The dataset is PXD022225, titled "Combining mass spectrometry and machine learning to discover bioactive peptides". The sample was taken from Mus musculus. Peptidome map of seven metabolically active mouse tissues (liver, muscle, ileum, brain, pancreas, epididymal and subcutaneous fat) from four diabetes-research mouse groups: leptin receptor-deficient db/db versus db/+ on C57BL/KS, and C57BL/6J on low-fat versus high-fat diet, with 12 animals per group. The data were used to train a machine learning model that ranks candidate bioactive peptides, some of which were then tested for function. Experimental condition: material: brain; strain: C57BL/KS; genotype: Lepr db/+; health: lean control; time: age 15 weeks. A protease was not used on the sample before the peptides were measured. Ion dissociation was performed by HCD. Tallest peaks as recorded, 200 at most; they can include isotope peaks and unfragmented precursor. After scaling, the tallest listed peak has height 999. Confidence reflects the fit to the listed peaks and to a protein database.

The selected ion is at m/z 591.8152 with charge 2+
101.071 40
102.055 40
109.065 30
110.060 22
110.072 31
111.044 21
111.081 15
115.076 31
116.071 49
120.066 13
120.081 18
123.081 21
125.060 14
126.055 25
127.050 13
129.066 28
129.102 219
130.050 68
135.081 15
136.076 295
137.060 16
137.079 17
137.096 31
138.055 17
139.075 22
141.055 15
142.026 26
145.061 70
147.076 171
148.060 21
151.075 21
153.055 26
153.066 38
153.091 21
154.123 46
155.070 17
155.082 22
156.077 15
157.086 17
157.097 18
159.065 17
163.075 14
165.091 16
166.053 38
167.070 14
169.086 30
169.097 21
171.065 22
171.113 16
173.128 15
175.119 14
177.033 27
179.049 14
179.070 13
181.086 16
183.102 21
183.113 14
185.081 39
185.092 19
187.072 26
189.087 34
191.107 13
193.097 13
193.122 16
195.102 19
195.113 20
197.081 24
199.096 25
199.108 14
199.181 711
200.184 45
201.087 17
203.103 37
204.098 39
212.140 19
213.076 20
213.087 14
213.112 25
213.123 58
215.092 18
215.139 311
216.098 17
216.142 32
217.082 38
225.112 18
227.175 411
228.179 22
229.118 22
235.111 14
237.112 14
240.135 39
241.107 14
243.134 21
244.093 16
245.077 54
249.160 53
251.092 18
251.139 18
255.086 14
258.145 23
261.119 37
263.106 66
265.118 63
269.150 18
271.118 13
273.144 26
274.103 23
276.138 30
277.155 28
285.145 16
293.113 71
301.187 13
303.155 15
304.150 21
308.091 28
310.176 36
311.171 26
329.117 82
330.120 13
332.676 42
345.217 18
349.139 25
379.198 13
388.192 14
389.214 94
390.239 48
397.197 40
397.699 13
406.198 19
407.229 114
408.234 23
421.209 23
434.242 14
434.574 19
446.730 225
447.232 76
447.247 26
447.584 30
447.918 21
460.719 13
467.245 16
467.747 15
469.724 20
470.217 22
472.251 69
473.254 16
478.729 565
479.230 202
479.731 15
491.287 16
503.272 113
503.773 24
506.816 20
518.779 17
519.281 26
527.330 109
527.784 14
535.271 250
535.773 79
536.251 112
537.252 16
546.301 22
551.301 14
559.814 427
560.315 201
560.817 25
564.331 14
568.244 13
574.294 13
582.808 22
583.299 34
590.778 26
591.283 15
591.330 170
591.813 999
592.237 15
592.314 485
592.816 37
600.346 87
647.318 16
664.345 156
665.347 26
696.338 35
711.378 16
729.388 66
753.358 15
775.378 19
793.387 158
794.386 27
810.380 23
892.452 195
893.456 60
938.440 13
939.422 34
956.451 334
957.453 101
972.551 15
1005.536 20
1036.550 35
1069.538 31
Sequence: LLYEKM[Oxidation]KGGQ
How sure: 0.99
PTMs: oxidation on M6 | Molecular formula: C52H87N13O16S | Calculated monoisotopic mass: 1181.6114 Da | Precursor error: +3.7 ppm | Share of listed intensity explained: 69% | Backbone bonds with an ion: 9 of 9 | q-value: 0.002 | From protein: Neuroendocrine protein 7B2 (Scg5, P12961) | Residues: 167-176 | Species: Mus musculus | Residues whose order the peaks leave open: none
Identified fragments:
- y1, 147.076
- y2, 204.098
- y3, 261.119
- y4, 389.214
- y5, 536.251
- y6, 664.345
- y6++, 332.676
- y7, 793.387
- y7++, 397.197
- y8, 956.451
- y8++, 478.729
- y9, 1069.538
- y9++, 535.271
- b2, 227.175
- b3, 390.239
- b4, 519.281
- b9, 1036.550
- b9++, 518.779
- y1-H2O, 129.066
- y1-NH3, 130.050
- y2-NH3, 187.072
- y3-NH3, 244.093
- y5-CH4SO, 472.251
- y6-CH4SO, 600.346
- y6-NH3, 647.318
- y7-CH4SO, 729.388
- y7-H2O, 775.378
- y7-H2O++, 388.192
- y8-CH4SO, 892.452
- y8-H2O, 938.440
- y8-NH3, 939.422
- y8-CH4SO++, 446.730
- y8-H2O++, 469.724
- y8-NH3++, 470.217
- y9-CH4SO, 1005.536
- y9-CH4SO++, 503.272
- b9-CH4SO, 972.551
- a2, 199.181
- a4, 491.287
- precursor-CH4SO++, 559.814
- precursor-H2O++, 582.808
- precursor-NH3++, 583.299
- precursor++, 591.813
- internal EK-H2O, 240.135
- internal LY-CO, 249.160
- internal EK, 258.145
- internal YE-CO, 265.118
- internal KM[Oxidation], 276.138
- internal LY, 277.155
- internal YE, 293.113
- internal LYE, 406.198
- internal YEK, 421.209
- internal YEKM[Oxidation], 568.244
- imm(Q), 101.071
- imm(E), 102.055
- imm(Y), 136.076
- imm(Y) M+1, 137.079
- a2 M+1, 200.184
- b2 M+1, 228.179
- y7++ M+1, 397.699
- y8-CH4SO++ M+1, 447.232
- y5-CH4SO M+1, 473.254
- y8++ M+1, 479.230
- y8++ M+2, 479.731
- y9-CH4SO++ M+1, 503.773
- y9++ M+1, 535.773
- y5 M+1, 537.252
- precursor-CH4SO++ M+1, 560.315
- precursor-CH4SO++ M+2, 560.817
- precursor++ M+1, 592.314
- precursor++ M+2, 592.816
- y6 M+1, 665.347
- y7 M+1, 794.386
- y8-CH4SO M+1, 893.456
- y8 M+1, 957.453